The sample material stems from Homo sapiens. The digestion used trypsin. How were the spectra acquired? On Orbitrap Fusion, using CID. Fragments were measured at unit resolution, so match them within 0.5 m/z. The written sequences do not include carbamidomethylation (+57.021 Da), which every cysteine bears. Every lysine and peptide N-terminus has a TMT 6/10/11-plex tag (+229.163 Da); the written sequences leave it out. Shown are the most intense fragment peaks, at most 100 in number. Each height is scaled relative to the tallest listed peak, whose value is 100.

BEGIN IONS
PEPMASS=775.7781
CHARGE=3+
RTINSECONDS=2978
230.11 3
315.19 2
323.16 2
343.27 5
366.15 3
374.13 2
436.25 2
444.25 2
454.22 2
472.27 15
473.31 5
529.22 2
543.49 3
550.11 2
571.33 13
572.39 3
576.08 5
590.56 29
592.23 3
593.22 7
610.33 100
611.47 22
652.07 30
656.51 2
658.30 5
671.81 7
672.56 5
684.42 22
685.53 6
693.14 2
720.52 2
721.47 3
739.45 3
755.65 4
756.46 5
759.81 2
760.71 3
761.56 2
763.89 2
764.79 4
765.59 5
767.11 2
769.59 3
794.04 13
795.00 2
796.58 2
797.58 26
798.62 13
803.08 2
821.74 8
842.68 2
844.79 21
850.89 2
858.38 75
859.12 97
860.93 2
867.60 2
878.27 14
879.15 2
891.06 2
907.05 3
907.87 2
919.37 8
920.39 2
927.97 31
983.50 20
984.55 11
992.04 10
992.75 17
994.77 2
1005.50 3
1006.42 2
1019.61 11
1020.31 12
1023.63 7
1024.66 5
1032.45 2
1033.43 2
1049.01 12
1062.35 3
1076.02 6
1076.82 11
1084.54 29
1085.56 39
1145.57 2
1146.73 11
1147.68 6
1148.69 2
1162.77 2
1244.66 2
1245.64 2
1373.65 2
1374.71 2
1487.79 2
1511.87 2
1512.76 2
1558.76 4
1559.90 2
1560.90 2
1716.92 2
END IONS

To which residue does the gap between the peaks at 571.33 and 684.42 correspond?
gap=113.09; residue=leucine or isoleucine (L/I); residue mass=113.08

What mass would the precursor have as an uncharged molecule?
Taking the proton mass 1.00728 off the m/z and then multiplying by 3 gives 2324.312 Da.

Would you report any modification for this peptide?
Negative.

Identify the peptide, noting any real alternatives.
LEVIIPERYPFEPPQIR [confident, 99%]

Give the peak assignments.
343.27	b1
444.25	a2
472.27	b2
473.31	b2 isotope
571.33	b3
572.39	b3 isotope
590.56	b8^2+
593.22	y5-NH3
610.33	y5
611.47	y5 isotope
652.07	y10^2+
671.81	b9^2+
684.42	b4
685.53	b4 isotope
721.47	y6-H2O
739.45	y6
764.79	y12^2+
794.04	b11^2+
797.58	b5
798.62	b5 isotope
858.38	b12^2+
878.27	y14^2+
907.05	b13^2+
927.97	y15^2+
983.50	y8
984.55	y8 isotope
992.04	y16^2+
1005.50	b7-H2O
1006.42	b7-H2O isotope
1019.61	b15^2+
1023.63	b7
1024.66	b7 isotope
1076.02	b16^2+
1146.73	y9
1147.68	y9 isotope